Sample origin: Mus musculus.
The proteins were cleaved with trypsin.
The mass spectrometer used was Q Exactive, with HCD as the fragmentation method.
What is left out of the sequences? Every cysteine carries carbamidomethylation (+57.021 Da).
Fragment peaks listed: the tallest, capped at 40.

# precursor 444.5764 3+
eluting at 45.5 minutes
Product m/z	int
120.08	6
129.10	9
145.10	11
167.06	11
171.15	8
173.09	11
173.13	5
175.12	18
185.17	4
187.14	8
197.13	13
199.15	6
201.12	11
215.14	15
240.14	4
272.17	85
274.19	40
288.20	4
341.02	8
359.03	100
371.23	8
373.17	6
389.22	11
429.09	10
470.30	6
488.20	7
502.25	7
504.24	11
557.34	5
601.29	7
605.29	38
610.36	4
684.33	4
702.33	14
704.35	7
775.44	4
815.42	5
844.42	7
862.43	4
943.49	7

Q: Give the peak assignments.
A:
ion	m/z
y1	175.12
y2	274.19
y3	389.22
y4	504.24
y5	605.29
y6	704.35
y8	862.43
b2	173.09
b4	371.23
b5	470.30
y8-H2O	844.42
b7-H2O	610.36
a2	145.10

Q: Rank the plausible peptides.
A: TAVVVGTVTDDVR
Estimated confidence: 99%

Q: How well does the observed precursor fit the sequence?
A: Computed m/z 444.5770, giving -1.4 ppm error.